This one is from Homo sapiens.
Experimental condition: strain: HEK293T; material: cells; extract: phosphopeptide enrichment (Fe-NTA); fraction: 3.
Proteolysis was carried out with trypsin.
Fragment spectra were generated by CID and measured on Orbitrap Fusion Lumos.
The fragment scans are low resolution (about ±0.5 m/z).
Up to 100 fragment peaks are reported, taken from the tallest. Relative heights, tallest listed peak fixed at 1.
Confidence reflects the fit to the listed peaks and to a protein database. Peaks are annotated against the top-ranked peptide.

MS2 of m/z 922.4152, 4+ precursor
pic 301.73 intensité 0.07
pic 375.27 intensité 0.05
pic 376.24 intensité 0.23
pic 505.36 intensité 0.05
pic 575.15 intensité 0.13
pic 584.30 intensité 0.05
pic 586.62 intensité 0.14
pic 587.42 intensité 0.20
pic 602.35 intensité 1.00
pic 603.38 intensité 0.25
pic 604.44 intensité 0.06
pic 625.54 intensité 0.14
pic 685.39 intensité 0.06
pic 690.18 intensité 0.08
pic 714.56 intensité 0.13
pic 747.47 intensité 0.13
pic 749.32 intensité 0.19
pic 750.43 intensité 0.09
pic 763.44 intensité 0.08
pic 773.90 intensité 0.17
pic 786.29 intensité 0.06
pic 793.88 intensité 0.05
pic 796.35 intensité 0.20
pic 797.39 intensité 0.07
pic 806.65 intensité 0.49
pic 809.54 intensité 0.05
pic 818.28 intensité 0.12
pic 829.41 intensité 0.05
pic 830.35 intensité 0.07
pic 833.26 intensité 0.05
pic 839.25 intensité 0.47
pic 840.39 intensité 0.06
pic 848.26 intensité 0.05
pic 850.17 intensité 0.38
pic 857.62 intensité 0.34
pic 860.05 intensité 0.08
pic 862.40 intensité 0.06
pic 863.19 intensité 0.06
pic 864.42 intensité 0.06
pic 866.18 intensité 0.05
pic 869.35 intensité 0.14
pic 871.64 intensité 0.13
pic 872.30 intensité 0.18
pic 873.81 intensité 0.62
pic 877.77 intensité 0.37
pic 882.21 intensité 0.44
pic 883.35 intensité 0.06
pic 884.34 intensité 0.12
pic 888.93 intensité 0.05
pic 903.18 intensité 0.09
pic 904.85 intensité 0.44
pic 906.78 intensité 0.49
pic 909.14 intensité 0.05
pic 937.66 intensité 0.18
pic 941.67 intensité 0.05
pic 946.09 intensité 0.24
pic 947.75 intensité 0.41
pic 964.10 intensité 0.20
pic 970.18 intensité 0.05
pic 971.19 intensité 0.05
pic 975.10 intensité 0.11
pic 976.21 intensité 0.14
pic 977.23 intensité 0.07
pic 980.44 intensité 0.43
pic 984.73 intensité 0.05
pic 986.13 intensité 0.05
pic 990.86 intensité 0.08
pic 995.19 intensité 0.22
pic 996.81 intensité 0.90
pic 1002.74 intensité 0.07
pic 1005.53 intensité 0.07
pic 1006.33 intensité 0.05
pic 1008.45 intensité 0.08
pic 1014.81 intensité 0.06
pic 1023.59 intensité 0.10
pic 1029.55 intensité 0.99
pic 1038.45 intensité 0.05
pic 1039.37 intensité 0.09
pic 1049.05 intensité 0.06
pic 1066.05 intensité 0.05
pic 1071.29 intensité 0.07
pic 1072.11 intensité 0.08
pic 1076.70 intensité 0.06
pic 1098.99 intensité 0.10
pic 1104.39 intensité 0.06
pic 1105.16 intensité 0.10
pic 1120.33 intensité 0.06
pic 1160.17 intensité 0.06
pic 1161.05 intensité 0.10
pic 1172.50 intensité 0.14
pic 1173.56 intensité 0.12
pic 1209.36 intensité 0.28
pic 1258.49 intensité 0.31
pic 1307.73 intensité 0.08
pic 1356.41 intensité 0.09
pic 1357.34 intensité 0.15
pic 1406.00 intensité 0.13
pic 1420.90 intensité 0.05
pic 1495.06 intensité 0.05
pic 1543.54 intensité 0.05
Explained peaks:
y(1): 376.24
y(2): 505.36
y(3): 602.35
y(3)²⁺: 301.73
y(4): 749.32
y(4)²⁺: 375.27
y(5): 877.77
y(8): 1172.50
y(12)²⁺: 850.17
b(3): 575.15
b(12)²⁺: 995.19
b(16)²⁺: 1258.49
b(16)³⁺: 839.25
b(19)²⁺: 1406.00
b(20)³⁺: 980.44
b(7)-H3PO4²⁺: 625.54
b(8)-H3PO4²⁺: 690.18
b(9)-H3PO4²⁺: 747.47
b(12)-H3PO4²⁺: 946.09
b(13)-H3PO4²⁺: 1002.74
b(16)-H3PO4²⁺: 1209.36
b(16)-H3PO4³⁺: 806.65
b(20)-H3PO4²⁺: 1420.90
b(20)-H3PO4³⁺: 947.75
b(21)-H3PO4³⁺: 996.81
b(9)²⁺ or b(15)³⁺: 796.35
b(19)-H3PO4³⁺ or b(18)³⁺: 904.85
b(19)³⁺ or b(11)²⁺: 937.66
b(18)²⁺ or b(19)-H3PO4²⁺: 1356.41
y(3) iso1: 603.38
y(4) iso1: 750.43
y(8) iso1: 1173.56
Sequence: [TMT6plex]-DDDAYK[TMT6plex]T[Phospho]EDS[Phospho]DDIHFEPVVQM[Oxidation]PEK[TMT6plex]
Confidence: highly likely, 85%
Also possible: [TMT6plex]-DDDAY[Phospho]K[TMT6plex]TEDS[Phospho]DDIHFEPVVQM[Oxidation]PEK[TMT6plex] - less likely, 10%; [TMT6plex]-DDDAY[Phospho]K[TMT6plex]T[Phospho]EDSDDIHFEPVVQM[Oxidation]PEK[TMT6plex] - less likely, 5%
Same sequence; the site is what is uncertain.
Mods: a TMT 6/10/11-plex tag on the N-terminus, a TMT 6/10/11-plex tag on K6, phosphorylation on T7, phosphorylation on S10, oxidation on M21 and a TMT 6/10/11-plex tag on K24; Elemental formula: C145[13C]12H241N32[15N]3O60P2S; Calculated monoisotopic mass: 3685.6393 Da; Cleavages seen: 8 of 23